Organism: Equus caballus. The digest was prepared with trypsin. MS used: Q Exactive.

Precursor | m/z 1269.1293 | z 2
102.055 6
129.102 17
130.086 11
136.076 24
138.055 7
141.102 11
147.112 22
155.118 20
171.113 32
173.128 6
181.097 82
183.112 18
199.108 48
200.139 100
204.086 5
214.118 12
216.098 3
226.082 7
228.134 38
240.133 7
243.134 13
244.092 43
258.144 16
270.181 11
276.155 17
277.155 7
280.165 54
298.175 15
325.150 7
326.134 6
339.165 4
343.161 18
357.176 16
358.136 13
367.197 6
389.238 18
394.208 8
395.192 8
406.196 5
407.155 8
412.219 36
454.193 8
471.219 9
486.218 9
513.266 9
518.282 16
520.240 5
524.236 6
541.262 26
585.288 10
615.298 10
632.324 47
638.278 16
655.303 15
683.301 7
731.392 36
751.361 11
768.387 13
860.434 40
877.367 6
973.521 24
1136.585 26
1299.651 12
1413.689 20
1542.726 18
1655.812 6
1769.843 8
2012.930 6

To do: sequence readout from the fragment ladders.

For precursor m/z 1269.1293 and charge 2+: neutral mass 2536.244 Da.

Take water plus a proton (19.018) as the start and read the y series from the C-terminus:
y1 147.112: +128.094 = K
y2 276.155: +129.043 = E
y3 389.238: +113.083 = L/I
y4 518.282: +129.044 = E
y5 632.324: +114.042 = N
y6 731.392: +99.068 = V
y7 860.434: +129.042 = E
y8 973.521: +113.087 = L/I
y9 1136.585: +163.064 = Y
y10 1299.651: +163.066 = Y
y11 1413.689: +114.038 = N
y12 1542.726: +129.037 = E
y13 1655.812: +113.086 = L/I
y14 1769.843: +114.031 = N
y16 2012.930: +243.087 = possibly D + Q, or E + N, or G + W
MH+ - last y ion: 524.32 = unidentified residues

The b ladder begins at 1.007 (a proton) and is read from the N-terminus:
b2 228.134: +227.127 = possibly A + R, or L/I + N, or Q + V
b 768.387: +540.253 = unidentified residues

From b 228.134, y 2012.930 and the neutral mass: 297.19 = unidentified residues

From these steps alone: [227.127][297.19][243.087]NLENYYLEVNELEK. I and L are not distinguished.

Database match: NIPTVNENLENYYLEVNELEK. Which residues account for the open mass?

- NI: calculated 227.127, observed 227.127
- PTV: calculated 297.169, observed 297.19
- NE: calculated 243.086, observed 243.087
Total: 2536.233 Da calculated, 2536.244 Da from the precursor.

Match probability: 99%
Assigned peaks: 147.112 is y1; 276.155 is y2; 389.238 is y3; 518.282 is y4; 632.324 is y5; 731.392 is y6; 860.434 is y7; 973.521 is y8; 1136.585 is y9; 1299.651 is y10; 1413.689 is y11; 1542.726 is y12; 1655.812 is y13; 1769.843 is y14; 2012.930 is y16; 228.134 is b2; 768.387 is b7; 129.102 is y1-H2O; 130.086 is y1-NH3; 258.144 is y2-H2O; 615.298 is y5-NH3; 751.361 is b7-NH3; 200.139 is a2; 171.113 is int. PT-CO; 181.097 is int. PT-H2O; 199.108 is int. PT; 214.118 is int. VN; 216.098 is int. NE-CO; 226.082 is int. NE-H2O; 243.134 is int. LE; 244.092 is int. NE; 277.155 is int. YL; 280.165 is int. PTV-H2O; 298.175 is int. PTV; 325.150 is int. VNE-H2O; 339.165 is int. ENL-H2O; 343.161 is int. VNE; 357.176 is int. ENL; 358.136 is int. NEN; 406.196 is int. YLE; 407.155 is int. ENY; 412.219 is int. PTVN; 471.219 is int. NENL; 486.218 is int. ENLE; 520.240 is int. LENY; 541.262 is int. PTVNE; 655.303 is int. PTVNEN; 102.055 is Imm-E; 136.076 is Imm-Y